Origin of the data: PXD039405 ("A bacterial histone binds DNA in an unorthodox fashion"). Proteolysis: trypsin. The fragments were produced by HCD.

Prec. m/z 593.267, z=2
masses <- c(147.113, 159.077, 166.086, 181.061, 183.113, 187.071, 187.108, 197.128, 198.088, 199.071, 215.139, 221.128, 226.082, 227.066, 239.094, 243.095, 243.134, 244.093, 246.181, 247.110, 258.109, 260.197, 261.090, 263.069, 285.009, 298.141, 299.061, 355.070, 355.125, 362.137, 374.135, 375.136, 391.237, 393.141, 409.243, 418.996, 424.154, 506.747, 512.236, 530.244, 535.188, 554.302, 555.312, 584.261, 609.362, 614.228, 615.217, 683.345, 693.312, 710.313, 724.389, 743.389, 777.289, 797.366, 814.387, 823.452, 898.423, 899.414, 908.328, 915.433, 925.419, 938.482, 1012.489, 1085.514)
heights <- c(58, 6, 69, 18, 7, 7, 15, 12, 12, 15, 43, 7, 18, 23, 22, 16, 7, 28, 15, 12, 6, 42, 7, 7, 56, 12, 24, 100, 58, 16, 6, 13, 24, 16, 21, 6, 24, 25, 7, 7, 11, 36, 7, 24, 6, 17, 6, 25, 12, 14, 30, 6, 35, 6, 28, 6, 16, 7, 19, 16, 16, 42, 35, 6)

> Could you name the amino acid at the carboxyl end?
K = lysine.

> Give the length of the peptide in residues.
Its length is 9 residues.

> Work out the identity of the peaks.
  147.113 y1 +K
  260.197 y2 +L
  391.237 y3 +M
  554.302 y4 +Y
  683.345 y5 +E
  814.387 y6 +M
  244.093 b2 +QD
  925.419 y7-NH3
  226.082 b2-H2O
  227.066 b2-NH3
  355.125 b3-NH3
  614.228 b5-H2O
  777.289 b6-H2O
  908.328 b7-H2O
  584.261 precursor-H2O²⁺
  375.136 int(DQM)
  424.154 int(MEY)

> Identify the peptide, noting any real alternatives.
{"QDQMEYMLK": 0.99}

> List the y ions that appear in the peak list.
y1, y2, y3, y4, y5 and y6.

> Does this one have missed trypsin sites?
No missed cleavages.